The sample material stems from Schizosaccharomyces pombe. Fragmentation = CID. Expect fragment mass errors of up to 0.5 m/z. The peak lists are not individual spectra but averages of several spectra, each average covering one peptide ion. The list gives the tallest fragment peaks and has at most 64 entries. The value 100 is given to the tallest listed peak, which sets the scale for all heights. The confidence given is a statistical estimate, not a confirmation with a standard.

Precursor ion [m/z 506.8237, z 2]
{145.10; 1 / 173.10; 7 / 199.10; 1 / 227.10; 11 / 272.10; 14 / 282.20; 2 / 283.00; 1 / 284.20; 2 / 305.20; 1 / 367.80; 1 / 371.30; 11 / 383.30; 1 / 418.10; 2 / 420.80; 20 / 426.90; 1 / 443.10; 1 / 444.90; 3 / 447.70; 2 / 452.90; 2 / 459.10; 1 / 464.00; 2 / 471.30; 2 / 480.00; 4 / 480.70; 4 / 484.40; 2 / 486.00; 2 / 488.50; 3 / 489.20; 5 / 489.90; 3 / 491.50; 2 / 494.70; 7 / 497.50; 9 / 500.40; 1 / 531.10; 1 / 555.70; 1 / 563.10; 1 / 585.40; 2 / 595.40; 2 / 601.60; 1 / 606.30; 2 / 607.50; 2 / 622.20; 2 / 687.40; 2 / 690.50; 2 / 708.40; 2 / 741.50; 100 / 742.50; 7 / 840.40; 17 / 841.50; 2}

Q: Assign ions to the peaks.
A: b2 173.10 | b3 272.10 | y7^2 371.30 | y4 418.10 | y8^2 420.80 | precursor-18^2 497.50 | y7 741.50 | y7 M+1 742.50 | y8 840.40 | y8 M+1 841.50

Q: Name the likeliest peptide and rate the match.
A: TAVPILIGTK
Confidence: secure, 99%